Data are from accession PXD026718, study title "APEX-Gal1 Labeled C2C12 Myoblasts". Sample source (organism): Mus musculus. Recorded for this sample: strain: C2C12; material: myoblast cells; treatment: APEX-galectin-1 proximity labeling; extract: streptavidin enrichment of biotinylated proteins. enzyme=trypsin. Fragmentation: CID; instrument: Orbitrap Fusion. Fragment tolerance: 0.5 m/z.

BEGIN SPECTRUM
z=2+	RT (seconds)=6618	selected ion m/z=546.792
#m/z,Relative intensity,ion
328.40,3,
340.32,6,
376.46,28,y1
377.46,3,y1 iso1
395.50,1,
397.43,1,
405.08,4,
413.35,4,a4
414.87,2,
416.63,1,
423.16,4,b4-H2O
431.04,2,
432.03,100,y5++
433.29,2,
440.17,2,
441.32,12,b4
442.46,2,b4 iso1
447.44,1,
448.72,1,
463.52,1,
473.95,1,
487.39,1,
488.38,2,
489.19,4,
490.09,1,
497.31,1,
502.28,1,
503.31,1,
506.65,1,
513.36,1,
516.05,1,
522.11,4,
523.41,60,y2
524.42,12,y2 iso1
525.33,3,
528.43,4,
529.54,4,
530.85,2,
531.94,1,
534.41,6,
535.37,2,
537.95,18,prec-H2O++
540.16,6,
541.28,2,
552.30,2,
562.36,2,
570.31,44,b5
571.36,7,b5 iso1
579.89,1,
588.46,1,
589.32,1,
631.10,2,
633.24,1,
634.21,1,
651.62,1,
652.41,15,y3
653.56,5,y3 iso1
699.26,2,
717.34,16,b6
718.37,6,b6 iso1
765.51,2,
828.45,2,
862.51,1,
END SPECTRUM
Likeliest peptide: DDPLEFK[TMT6plex] (prob. 0.99)
Modifications: a TMT 6/10/11-plex tag on K7
Monoisotopic mass: 1091.5702 Da
Explained intensity: 78%
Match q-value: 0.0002
From protein: Integrin alpha-V (Itgav, P43406)
Organism: Mus musculus
Observed mass: 1091.569 Da